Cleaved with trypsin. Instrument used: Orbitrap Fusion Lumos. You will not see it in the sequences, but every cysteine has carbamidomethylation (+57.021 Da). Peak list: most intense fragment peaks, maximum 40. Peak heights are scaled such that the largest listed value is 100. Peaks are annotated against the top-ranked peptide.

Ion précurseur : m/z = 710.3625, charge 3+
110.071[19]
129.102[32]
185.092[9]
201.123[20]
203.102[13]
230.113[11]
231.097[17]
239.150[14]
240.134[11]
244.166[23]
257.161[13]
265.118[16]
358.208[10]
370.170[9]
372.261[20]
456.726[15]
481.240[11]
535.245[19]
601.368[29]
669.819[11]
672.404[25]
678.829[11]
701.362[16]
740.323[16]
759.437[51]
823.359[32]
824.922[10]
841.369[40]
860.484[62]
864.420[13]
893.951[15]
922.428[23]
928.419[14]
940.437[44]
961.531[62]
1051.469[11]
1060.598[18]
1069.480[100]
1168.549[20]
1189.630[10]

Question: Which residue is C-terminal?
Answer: Lysine [K].

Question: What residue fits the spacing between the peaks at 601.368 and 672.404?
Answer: Taking the difference yields 71.036, in agreement with alanine (A), residue mass 71.037.

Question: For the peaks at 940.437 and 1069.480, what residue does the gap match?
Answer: Spacing 129.043 -> glutamate (E), residue mass 129.043.

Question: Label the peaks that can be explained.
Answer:
- 244.166: y2 +PK
- 372.261: y3 +K
- 601.368: y5 +TQ
- 672.404: y6 +A
- 759.437: y7 +S
- 860.484: y8 +T
- 961.531: y9 +T
- 1060.598: y10 +V
- 824.922: y16++
- 231.097: b2 +TE
- 481.240: b4 +LH
- 740.323: b7 +SGD
- 841.369: b8 +T
- 940.437: b9 +V
- 1069.480: b10 +E
- 535.245: b10++
- 1168.549: b11 +V
- 129.102: y1-H2O
- 823.359: b8-H2O
- 922.428: b9-H2O
- 1051.469: b10-H2O
- 203.102: a2
- 201.123: int TV
- 230.113: int TQ
- 257.161: int QK
- 358.208: int TQK
- 110.071: immonium H

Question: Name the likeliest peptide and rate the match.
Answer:
  TELHSGDTVEVTTSATQKPK [0.99]

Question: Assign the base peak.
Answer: The m/z 1069.480 peak is b10, meaning the first 10 residues (TELHSGDTVE), charge 1+.

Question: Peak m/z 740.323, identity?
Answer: mz=740.323; ion=b7; description=the first 7 residues (TELHSGD), charge 1+

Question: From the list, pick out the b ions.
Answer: b2, b4, b7, b8, b9, b10 and b11.